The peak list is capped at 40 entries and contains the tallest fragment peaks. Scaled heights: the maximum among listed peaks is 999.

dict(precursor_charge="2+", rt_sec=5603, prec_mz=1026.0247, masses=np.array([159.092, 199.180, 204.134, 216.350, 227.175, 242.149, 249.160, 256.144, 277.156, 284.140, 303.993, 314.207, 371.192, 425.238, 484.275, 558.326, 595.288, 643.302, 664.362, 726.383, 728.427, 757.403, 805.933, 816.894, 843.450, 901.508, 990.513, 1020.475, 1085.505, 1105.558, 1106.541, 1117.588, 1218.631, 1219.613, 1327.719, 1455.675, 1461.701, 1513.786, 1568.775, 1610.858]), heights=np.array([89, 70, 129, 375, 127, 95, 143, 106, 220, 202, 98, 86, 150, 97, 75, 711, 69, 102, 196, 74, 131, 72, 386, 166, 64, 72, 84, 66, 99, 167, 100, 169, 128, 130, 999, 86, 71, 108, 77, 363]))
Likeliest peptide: LYLNSNQLDFDGLPSGIGK [good, 90%]
Elemental formula: C92H143N23O30
Error: -1.1 ppm
Explained intensity: 26%
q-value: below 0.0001
From protein: FLII actin remodeling protein (FLII, A0AAA9TV36)
Taxon: Bos taurus
Labelled peaks: 558.326 y6; 277.156 b2; 1105.558 y11; 249.160 a2; 728.427 y8; 204.134 y2; 1218.631 y12; 990.513 y10; 843.450 y9

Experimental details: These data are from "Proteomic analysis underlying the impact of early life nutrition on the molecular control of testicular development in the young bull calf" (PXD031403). Material from Bos taurus was analysed. Testis tissue homogenized, digested with PreOmics iST kit; label-free DDA on Q Exactive HF-X with M-Class UPLC, C18 column, 85 min gradient. Conditions of this sample: material: testes parenchyma. Enzymatic digestion was performed using trypsin. Fragmentation was done with HCD.